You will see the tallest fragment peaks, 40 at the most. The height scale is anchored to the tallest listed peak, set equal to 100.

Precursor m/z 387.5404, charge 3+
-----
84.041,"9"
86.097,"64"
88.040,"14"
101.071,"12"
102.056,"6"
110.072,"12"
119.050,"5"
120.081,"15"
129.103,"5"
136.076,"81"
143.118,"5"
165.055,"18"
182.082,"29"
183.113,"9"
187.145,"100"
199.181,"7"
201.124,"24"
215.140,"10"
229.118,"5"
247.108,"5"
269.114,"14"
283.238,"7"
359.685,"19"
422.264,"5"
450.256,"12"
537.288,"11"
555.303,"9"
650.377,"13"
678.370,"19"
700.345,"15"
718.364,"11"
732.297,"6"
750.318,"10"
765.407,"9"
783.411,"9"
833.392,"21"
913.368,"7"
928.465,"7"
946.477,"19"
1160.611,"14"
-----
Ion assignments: {"182.08": "y1", "269.11": "y2", "718.36": "y6", "359.69": "y6++", "833.39": "y7", "946.48": "y8", "215.14": "b2", "928.47": "y8-H2O", "187.15": "a2", "1160.61": "precursor", "201.12": "int ID-CO", "229.12": "int ID", "450.26": "int VRGH", "86.10": "imm. L/I", "88.04": "imm. D", "110.07": "imm. H", "136.08": "imm. Y"}
Suggested sequence: TIIDVRGHSY (high, 99%)
Elemental formula: C51H81N15O16 | Monoisotopic mass: 1159.5986 Da | Precursor mass error: +0.7 ppm | Intensity explained: 68% | Cleavages seen: 5 of 9 | Source protein: NEDD4-binding protein 2-like 2 (N4BP2L2, Q92802) | Residues: 58-67 | Protein's organism: Homo sapiens | Neutral mass: 1159.599 Da | Residues whose order the peaks leave open: T1-I2, V5-H8

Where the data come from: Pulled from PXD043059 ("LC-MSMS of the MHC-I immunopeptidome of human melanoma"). Sample organism: Homo sapiens. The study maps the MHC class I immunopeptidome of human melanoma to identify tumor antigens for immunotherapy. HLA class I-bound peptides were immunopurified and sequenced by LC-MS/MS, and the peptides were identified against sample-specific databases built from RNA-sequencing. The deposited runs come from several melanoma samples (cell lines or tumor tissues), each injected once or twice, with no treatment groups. Sample details: extract: MHC class I immunoprecipitated peptides. Digestion enzyme: none used. The spectra were recorded on orbitrap.